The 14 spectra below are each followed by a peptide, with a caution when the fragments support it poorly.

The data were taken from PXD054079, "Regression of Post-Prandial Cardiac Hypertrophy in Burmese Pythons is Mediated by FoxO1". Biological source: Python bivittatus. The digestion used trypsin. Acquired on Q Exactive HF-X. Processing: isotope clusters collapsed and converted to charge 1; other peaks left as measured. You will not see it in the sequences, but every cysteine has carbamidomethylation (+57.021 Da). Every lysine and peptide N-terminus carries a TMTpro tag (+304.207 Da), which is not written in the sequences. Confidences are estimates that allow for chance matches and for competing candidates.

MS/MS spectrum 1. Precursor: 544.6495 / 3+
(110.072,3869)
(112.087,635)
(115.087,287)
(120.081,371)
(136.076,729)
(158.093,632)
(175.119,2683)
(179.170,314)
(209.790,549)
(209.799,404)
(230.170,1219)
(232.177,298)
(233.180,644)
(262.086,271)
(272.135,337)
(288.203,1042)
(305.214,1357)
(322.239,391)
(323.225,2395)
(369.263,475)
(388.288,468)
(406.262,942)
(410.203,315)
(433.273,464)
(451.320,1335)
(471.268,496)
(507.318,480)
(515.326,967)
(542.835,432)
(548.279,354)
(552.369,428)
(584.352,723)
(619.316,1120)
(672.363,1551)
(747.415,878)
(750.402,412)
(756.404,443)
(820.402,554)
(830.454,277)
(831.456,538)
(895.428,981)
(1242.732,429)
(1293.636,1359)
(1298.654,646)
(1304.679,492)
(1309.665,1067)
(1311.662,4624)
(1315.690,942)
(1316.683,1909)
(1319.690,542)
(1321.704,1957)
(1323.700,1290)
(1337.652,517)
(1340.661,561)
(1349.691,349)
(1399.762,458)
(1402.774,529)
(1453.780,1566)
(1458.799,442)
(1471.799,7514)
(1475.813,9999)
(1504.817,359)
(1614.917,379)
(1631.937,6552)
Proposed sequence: KFEATGTNR (confidence 0.90)
PTMs: only the fixed ones | Formula: C59[13C]14H120N16[15N]4O21 | Mass error: -1.3 ppm | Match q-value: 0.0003 | Order not shown by the fragments: F2-E3, T5-G6, T7-N8
Fragment annotation: 112.087 (imm R-NH3), 120.081 (imm F), 158.093 (y1-NH3), 175.119 (y1), 272.135 (y2-NH3), 305.214 (tag ion), 369.263 (b1 2+), 507.318 (b3 2+), 542.835 (b4 2+), 548.279 (y5), 584.352 (b5-H2O 2+), 619.316 (y6), 895.428 (y8), 1242.732 (b6), 1631.937 (precursor)

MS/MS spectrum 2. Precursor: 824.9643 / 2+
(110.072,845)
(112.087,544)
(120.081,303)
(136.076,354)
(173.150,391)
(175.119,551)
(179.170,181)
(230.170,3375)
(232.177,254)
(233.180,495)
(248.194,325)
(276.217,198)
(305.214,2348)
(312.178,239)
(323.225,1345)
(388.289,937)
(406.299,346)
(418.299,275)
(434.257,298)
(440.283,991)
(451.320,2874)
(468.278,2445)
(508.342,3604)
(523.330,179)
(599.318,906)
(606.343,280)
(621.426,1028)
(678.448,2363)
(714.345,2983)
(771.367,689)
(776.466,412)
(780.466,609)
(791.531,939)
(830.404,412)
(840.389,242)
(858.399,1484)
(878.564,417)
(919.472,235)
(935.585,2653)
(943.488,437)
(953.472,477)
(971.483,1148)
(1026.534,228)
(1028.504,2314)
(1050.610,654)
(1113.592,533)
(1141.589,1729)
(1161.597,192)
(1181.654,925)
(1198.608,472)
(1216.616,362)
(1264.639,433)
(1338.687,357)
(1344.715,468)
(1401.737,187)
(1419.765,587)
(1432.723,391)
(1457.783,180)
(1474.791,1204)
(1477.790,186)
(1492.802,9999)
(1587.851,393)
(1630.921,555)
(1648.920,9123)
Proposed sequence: YMDGSLGIGK (confidence 0.99)
PTMs: only the fixed ones | Formula: C61[13C]14H123N13[15N]4O21S | Mass error: -0.7 ppm | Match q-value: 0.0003 | Order not shown by the fragments: none
Fragment annotation: 136.076 (imm Y), 305.214 (tag ion), 440.283 (a1), 451.320 (y1), 468.278 (b1), 508.342 (y2), 599.318 (b2), 621.426 (y3), 678.448 (y4), 714.345 (b3), 771.367 (b4), 791.531 (y5), 830.404 (a5), 840.389 (b5-H2O), 858.399 (b5), 878.564 (y6), 935.585 (y7), 943.488 (a6), 953.472 (b6-H2O), 971.483 (b6), 1028.504 (b7), 1050.610 (y8), 1113.592 (a8), 1141.589 (b8), 1181.654 (y9), 1198.608 (b9), 1648.920 (precursor)

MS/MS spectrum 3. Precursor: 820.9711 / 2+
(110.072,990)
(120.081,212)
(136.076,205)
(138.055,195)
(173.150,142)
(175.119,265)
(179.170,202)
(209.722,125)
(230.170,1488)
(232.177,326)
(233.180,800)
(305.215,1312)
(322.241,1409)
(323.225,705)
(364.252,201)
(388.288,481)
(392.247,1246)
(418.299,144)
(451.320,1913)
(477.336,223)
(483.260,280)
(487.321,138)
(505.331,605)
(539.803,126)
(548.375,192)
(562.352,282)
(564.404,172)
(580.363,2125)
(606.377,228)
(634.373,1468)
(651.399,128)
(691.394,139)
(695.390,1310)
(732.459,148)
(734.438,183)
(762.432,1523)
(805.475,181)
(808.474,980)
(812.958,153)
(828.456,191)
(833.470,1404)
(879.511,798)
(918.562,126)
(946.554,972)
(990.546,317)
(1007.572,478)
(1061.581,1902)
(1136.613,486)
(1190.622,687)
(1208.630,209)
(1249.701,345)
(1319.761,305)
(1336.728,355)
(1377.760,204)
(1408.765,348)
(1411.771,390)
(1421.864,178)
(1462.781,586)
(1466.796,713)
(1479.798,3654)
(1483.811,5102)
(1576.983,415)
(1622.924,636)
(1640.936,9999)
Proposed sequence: SLEQALDEK (confidence 0.99)
PTMs: only the fixed ones | Formula: C59[13C]14H123N13[15N]4O24 | Mass error: -0.1 ppm | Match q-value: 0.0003 | Order not shown by the fragments: none
Fragment annotation: 305.215 (tag ion), 364.252 (a1), 392.247 (b1), 451.320 (y1), 477.336 (a2), 487.321 (b2-H2O), 505.331 (b2), 562.352 (y2-H2O), 580.363 (y2), 606.377 (a3), 634.373 (b3), 695.390 (y3), 734.438 (a4), 762.432 (b4), 805.475 (a5), 808.474 (y4), 833.470 (b5), 879.511 (y5), 918.562 (a6), 946.554 (b6), 990.546 (y6-NH3), 1007.572 (y6), 1061.581 (b7), 1136.613 (y7), 1190.622 (b8), 1249.701 (y8), 1640.936 (precursor)

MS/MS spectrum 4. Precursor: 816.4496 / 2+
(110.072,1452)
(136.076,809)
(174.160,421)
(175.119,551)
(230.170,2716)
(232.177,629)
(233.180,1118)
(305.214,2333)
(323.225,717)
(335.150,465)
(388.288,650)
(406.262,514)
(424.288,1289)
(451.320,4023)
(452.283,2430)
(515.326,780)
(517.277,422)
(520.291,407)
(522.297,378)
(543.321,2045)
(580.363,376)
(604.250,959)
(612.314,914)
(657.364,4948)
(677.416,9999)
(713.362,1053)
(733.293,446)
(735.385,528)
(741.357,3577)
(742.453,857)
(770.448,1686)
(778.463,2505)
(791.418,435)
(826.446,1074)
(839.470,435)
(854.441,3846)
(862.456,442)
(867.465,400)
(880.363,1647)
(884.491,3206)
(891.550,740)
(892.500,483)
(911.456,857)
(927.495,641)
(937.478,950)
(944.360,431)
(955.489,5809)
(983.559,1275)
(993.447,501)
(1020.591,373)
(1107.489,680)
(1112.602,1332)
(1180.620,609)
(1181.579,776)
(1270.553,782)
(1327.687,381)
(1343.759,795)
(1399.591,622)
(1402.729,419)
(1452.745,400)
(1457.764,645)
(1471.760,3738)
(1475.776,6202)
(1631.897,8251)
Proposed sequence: FCELTPEK (confidence 0.99)
PTMs: only the fixed ones | Formula: C61[13C]14H120N12[15N]4O21S | Mass error: -2.4 ppm | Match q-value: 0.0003 | Order not shown by the fragments: none
Fragment annotation: 305.214 (tag ion), 424.288 (a1), 451.320 (y1), 452.283 (b1), 580.363 (y2), 612.314 (b2), 677.416 (y3), 713.362 (a3), 741.357 (b3), 778.463 (y4), 826.446 (a4), 854.441 (b4), 891.550 (y5), 927.495 (a5), 937.478 (b5-H2O), 955.489 (b5), 1020.591 (y6), 1180.620 (y7), 1181.579 (b7), 1631.897 (precursor)

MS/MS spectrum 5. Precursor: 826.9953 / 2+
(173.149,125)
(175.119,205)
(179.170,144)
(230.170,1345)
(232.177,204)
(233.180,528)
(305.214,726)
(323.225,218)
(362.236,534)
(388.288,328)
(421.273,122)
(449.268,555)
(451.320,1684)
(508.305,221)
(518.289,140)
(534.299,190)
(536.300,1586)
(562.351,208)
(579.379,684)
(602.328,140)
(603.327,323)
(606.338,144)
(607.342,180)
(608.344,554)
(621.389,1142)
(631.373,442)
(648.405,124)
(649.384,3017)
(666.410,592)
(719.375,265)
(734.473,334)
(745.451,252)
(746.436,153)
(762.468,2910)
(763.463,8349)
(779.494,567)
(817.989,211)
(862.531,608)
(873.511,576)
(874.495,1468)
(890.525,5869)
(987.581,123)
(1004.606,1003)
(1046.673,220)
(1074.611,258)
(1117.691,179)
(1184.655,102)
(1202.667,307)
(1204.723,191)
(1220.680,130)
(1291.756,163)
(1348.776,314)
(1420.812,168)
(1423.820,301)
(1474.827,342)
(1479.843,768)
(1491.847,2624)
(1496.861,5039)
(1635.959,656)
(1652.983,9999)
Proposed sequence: GSSIIQPSQK (confidence 0.99)
PTMs: only the fixed ones | Formula: C60[13C]14H127N15[15N]4O22 | Mass error: +0.4 ppm | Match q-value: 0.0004 | Order not shown by the fragments: none
Fragment annotation: 305.214 (tag ion), 362.236 (b1), 421.273 (a2), 449.268 (b2), 451.320 (y1), 508.305 (a3), 518.289 (b3-H2O), 536.300 (b3), 562.351 (y2-NH3), 579.379 (y2), 621.389 (a4), 631.373 (b4-H2O), 648.405 (y3-H2O), 649.384 (b4), 666.410 (y3), 734.473 (a5), 745.451 (y4-H2O), 746.436 (y4-NH3), 762.468 (b5), 763.463 (y4), 817.989 (precursor-H2O 2+), 862.531 (a6), 874.495 (y5-NH3), 890.525 (b6), 987.581 (b7), 1004.606 (y6), 1074.611 (b8), 1117.691 (y7), 1184.655 (b9-H2O), 1202.667 (b9), 1204.723 (y8), 1291.756 (y9), 1652.983 (precursor)

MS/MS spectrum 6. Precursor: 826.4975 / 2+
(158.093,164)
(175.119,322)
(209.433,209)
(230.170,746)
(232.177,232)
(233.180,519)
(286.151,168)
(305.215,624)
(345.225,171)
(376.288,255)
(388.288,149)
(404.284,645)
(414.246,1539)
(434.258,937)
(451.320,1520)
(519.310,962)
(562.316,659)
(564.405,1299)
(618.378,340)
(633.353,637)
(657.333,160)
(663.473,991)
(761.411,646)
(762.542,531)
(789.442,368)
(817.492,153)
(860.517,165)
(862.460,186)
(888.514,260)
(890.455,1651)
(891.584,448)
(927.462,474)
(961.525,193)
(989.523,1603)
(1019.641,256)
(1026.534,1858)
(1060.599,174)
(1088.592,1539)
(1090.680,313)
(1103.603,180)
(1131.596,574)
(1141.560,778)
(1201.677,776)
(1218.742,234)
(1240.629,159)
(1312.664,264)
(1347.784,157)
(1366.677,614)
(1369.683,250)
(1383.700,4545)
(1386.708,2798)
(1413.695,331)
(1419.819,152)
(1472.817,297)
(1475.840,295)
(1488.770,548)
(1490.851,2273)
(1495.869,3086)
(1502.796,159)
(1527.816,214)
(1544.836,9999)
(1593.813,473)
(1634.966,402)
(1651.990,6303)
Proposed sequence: EQAQEVVLK (confidence 0.99)
PTMs: only the fixed ones | Formula: C61[13C]14H128N14[15N]4O22 | Mass error: +0.2 ppm | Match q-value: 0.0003 | Order not shown by the fragments: none
Fragment annotation: 305.215 (tag ion), 434.258 (b1), 451.320 (y1), 562.316 (b2), 564.405 (y2), 633.353 (b3), 663.473 (y3), 761.411 (b4), 762.542 (y4), 817.492 (precursor-H2O 2+), 862.460 (a5), 890.455 (b5), 891.584 (y5), 961.525 (a6), 989.523 (b6), 1019.641 (y6), 1060.599 (a7), 1088.592 (b7), 1090.680 (y7), 1201.677 (b8), 1218.742 (y8), 1651.990 (precursor)

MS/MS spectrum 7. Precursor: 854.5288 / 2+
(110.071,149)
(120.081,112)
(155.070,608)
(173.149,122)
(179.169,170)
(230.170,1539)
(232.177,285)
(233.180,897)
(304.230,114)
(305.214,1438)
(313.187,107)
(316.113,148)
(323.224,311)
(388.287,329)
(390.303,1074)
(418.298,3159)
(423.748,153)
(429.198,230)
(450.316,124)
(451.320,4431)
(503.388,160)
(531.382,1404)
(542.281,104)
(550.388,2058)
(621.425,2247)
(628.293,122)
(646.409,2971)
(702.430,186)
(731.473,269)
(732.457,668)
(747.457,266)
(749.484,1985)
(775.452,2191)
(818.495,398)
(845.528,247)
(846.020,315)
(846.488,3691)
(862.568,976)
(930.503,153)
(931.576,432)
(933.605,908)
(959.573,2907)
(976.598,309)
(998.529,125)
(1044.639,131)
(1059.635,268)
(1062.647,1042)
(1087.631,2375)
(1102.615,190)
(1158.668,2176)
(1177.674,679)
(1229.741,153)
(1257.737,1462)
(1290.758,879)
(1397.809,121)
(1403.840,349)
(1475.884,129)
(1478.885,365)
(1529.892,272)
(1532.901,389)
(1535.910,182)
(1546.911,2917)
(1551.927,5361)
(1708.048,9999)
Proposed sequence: LLDEAIQGLK (confidence 0.70); alternatively other (confidence 0.30)
Fragment annotation: 305.214 (tag ion), 313.187 (int. AIQ), 316.113 (int. DEA), 390.303 (a1), 418.298 (b1), 429.198 (int. LDEA), 451.320 (y1), 503.388 (a2), 531.382 (b2), 621.425 (y3), 646.409 (b3), 731.473 (y4-H2O), 732.457 (y4-NH3), 747.457 (a4), 749.484 (y4), 775.452 (b4), 818.495 (a5), 845.528 (precursor-H2O 2+), 846.020 (precursor-NH3 2+), 846.488 (b5), 862.568 (y5), 931.576 (a6), 933.605 (y6), 959.573 (b6), 1044.639 (y7-H2O), 1059.635 (a7), 1062.647 (y7), 1087.631 (b7), 1177.674 (y8), 1229.741 (a9), 1257.737 (b9), 1290.758 (y9), 1708.048 (precursor)

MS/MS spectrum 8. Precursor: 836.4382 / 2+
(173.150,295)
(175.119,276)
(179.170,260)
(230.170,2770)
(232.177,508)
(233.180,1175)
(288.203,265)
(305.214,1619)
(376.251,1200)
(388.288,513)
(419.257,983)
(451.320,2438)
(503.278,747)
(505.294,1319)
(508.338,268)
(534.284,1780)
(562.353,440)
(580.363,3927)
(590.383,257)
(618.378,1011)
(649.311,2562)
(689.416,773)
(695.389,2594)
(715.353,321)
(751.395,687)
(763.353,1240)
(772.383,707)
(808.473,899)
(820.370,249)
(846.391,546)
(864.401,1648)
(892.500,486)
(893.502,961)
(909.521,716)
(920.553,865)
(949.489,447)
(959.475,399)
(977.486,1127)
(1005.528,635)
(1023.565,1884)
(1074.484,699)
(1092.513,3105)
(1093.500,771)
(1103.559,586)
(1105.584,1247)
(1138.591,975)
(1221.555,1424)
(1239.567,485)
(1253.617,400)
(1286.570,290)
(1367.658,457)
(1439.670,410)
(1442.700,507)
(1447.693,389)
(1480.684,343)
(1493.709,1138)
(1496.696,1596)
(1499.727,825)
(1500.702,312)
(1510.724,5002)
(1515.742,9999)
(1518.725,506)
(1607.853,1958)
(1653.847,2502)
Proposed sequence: NDDNTIDEK (confidence 0.99)
PTMs: only the fixed ones | Formula: C57[13C]14H116N14[15N]4O27 | Mass error: +0.6 ppm | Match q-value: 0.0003 | Order not shown by the fragments: none
Fragment annotation: 305.214 (tag ion), 419.257 (b1), 451.320 (y1), 503.278 (y6-H2O 2+), 534.284 (b2), 562.353 (y2-H2O), 580.363 (y2), 649.311 (b3), 695.389 (y3), 763.353 (b4), 808.473 (y4), 846.391 (b5-H2O), 864.401 (b5), 892.500 (y5-NH3), 909.521 (y5), 949.489 (a6), 959.475 (b6-H2O), 977.486 (b6), 1023.565 (y6), 1092.513 (b7), 1138.591 (y7), 1221.555 (b8), 1253.617 (y8)

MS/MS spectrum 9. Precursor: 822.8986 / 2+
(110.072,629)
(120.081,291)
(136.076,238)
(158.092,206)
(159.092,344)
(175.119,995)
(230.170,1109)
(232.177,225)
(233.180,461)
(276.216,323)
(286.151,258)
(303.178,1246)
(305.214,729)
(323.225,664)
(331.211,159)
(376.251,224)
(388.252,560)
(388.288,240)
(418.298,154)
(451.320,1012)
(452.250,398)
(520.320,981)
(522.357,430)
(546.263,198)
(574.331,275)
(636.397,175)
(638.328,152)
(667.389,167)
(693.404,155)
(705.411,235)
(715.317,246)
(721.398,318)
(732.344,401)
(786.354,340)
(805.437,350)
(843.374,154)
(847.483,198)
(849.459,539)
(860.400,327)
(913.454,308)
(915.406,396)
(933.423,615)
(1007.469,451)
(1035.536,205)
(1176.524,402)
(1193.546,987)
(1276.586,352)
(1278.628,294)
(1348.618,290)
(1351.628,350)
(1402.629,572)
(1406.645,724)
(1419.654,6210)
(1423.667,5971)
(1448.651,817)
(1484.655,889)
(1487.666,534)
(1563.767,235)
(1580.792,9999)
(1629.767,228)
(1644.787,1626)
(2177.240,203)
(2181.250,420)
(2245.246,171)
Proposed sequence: M[Oxidation]WFQWNEQR (confidence 0.90)
PTMs: oxidation on M1 | Formula: C69[13C]7H106N18[15N]2O19S | Mass error: -0.8 ppm | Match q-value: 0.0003 | Order not shown by the fragments: N6-E7
Fragment annotation: 120.081 (imm F), 158.092 (y1-NH3), 159.092 (imm W), 175.119 (y1), 286.151 (y2-NH3), 303.178 (y2), 305.214 (tag ion), 452.250 (b1), 546.263 (y4), 574.331 (b2-CH4SO), 638.328 (b2), 715.317 (y5-NH3), 721.398 (b3-CH4SO), 732.344 (y5), 843.374 (y6-NH3), 849.459 (b4-CH4SO), 860.400 (y6), 913.454 (b4), 1007.469 (y7), 1035.536 (b5-CH4SO), 1176.524 (y8-NH3), 1193.546 (y8), 1278.628 (b7-CH4SO), 1644.787 (precursor)

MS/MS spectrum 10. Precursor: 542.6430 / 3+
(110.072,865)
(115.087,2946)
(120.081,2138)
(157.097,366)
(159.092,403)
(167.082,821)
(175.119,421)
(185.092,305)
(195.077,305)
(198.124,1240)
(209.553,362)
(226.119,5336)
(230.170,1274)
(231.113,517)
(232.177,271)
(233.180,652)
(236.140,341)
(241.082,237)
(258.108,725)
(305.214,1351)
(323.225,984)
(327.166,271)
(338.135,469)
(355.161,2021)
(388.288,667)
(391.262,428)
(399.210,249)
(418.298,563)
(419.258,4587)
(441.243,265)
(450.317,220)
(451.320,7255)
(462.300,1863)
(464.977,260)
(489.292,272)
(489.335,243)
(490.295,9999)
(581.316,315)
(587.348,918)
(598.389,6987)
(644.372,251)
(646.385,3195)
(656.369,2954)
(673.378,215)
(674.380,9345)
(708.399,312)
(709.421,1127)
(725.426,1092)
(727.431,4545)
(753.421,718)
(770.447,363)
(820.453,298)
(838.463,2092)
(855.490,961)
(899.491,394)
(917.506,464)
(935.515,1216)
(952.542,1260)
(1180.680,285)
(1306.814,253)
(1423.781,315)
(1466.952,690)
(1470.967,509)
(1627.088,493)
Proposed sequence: NAPSPQEFK (confidence 0.99)
PTMs: only the fixed ones | Formula: C61[13C]14H118N14[15N]4O21 | Mass error: +0.1 ppm | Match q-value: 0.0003 | Order not shown by the fragments: none
Fragment annotation: 120.081 (imm F), 157.097 (int. PS-CO), 167.082 (int. PS-H2O), 185.092 (int. PS), 198.124 (int. PQ-CO), 226.119 (int. PQ), 258.108 (int. QE), 305.214 (tag ion), 355.161 (int. PQE), 391.262 (a1), 419.258 (b1), 451.320 (y1), 462.300 (a2), 490.295 (b2), 587.348 (b3), 598.389 (y2), 646.385 (a4), 656.369 (b4-H2O), 674.380 (b4), 709.421 (y3-H2O), 727.431 (y3), 753.421 (b5-H2O), 838.463 (y4-NH3), 855.490 (y4), 899.491 (b6), 935.515 (y5-NH3), 952.542 (y5)

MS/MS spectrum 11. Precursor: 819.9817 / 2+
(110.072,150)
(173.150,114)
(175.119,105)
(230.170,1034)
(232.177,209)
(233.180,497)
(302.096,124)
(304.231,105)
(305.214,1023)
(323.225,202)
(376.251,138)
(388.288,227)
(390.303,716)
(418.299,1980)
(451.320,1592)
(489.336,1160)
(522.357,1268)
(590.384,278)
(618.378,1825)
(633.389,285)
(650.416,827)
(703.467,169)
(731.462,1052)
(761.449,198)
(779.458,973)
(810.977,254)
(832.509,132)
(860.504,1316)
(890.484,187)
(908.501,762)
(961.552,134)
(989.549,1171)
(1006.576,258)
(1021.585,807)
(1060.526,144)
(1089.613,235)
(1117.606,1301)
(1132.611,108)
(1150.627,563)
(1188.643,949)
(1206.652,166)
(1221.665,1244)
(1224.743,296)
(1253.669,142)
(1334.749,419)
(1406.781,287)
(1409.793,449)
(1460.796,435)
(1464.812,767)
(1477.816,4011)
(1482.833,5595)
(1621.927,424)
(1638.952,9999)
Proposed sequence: LAELEEQAK (confidence 0.99)
PTMs: only the fixed ones | Formula: C60[13C]14H125N13[15N]4O23 | Mass error: +0.2 ppm | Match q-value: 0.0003 | Order not shown by the fragments: none
Fragment annotation: 305.214 (tag ion), 390.303 (a1), 418.299 (b1), 451.320 (y1), 489.336 (b2), 522.357 (y2), 590.384 (a3), 618.378 (b3), 633.389 (y3-NH3), 650.416 (y3), 703.467 (a4), 731.462 (b4), 761.449 (y4-H2O), 779.458 (y4), 810.977 (precursor-H2O 2+), 832.509 (a5), 860.504 (b5), 890.484 (y5-H2O), 908.501 (y5), 961.552 (a6), 989.549 (b6), 1021.585 (y6), 1089.613 (a7), 1117.606 (b7), 1132.611 (y7-H2O), 1150.627 (y7), 1188.643 (b8), 1221.665 (y8), 1638.952 (precursor)

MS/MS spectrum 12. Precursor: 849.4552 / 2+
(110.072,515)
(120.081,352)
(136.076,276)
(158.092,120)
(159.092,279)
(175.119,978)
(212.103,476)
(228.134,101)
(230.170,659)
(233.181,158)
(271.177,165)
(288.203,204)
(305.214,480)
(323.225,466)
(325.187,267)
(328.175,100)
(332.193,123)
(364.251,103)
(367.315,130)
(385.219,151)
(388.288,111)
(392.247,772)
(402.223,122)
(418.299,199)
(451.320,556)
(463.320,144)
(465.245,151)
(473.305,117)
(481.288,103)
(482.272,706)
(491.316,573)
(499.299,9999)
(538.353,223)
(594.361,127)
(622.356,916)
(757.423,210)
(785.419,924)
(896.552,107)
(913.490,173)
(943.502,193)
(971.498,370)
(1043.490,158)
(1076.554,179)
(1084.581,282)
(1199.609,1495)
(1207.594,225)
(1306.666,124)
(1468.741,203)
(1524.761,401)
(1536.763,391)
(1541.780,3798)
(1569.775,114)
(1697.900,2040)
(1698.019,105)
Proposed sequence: SVMYWLDPNLR (confidence 0.99)
PTMs: only the fixed ones | Formula: C72[13C]7H121N17[15N]2O20S | Mass error: +1.6 ppm | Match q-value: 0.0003 | Order not shown by the fragments: P8-N9
Fragment annotation: 136.076 (imm Y), 158.092 (y1-NH3), 159.092 (imm W), 175.119 (y1), 212.103 (int. PN), 228.134 (int. NL), 271.177 (y2-NH3), 288.203 (y2), 305.214 (tag ion), 325.187 (int. PNL), 364.251 (a1), 385.219 (y3-NH3), 392.247 (b1), 463.320 (a2), 473.305 (b2-H2O), 481.288 (y4-H2O), 482.272 (y4-NH3), 491.316 (b2), 499.299 (y4), 594.361 (a3), 622.356 (b3), 757.423 (a4), 785.419 (b4), 913.490 (y7), 943.502 (a5), 971.498 (b5), 1076.554 (y8), 1084.581 (b6), 1199.609 (b7), 1207.594 (y9), 1306.666 (y10), 1697.900 (precursor)

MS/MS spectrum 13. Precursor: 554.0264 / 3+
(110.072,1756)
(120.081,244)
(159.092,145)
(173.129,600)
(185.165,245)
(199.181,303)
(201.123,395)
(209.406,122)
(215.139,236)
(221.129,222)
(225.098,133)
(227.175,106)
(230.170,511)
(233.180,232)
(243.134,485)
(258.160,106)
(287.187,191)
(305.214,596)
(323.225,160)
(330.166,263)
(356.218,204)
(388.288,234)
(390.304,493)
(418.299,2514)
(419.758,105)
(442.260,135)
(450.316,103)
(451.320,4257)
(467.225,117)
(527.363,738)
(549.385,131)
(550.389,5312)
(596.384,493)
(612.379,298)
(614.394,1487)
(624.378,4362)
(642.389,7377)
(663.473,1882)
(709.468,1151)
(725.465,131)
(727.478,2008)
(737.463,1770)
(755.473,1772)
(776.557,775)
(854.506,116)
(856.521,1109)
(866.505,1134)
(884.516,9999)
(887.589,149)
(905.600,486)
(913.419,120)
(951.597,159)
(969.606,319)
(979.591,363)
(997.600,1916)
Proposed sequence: IHSIELIVK (confidence 0.99)
PTMs: only the fixed ones | Formula: C65[13C]14H136N14[15N]4O19 | Mass error: -0.4 ppm | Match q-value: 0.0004 | Order not shown by the fragments: H2-S3
Fragment annotation: 110.072 (imm H), 173.129 (int. SI-CO), 199.181 (int. LI-CO), 201.123 (int. SI), 215.139 (int. IE-CO), 225.098 (int. HS), 227.175 (int. LI), 243.134 (int. IE), 305.214 (tag ion), 330.166 (int. SIE), 356.218 (int. IEL), 390.304 (a1), 418.299 (b1), 451.320 (y1), 467.225 (int. HSIE), 527.363 (a2), 550.389 (y2), 614.394 (a3), 624.378 (b3-H2O), 642.389 (b3), 663.473 (y3), 727.478 (a4), 737.463 (b4-H2O), 755.473 (b4), 776.557 (y4), 856.521 (a5), 866.505 (b5-H2O), 884.516 (b5), 887.589 (y5-H2O), 905.600 (y5), 969.606 (a6), 979.591 (b6-H2O), 997.600 (b6)

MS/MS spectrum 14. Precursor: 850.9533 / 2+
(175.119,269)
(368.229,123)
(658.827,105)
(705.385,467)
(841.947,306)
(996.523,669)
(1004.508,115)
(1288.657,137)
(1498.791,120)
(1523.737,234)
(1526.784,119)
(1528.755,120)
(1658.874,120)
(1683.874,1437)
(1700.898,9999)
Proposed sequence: REDGGGQPGSAPLR (confidence 0.90)
PTMs: only the fixed ones | Formula: C64[13C]7H118N22[15N]2O24 | Mass error: -0.3 ppm | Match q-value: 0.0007 | Order not shown by the fragments: R1-D3, G4-Q7, P8-A11, P12-L13
Fragment annotation: 175.119 (y1), 368.229 (y3-NH3), 658.827 (b11 2+), 705.385 (b3), 841.947 (precursor-H2O 2+), 996.523 (y11), 1004.508 (b7), 1498.791 (a13), 1526.784 (b13), 1700.898 (precursor)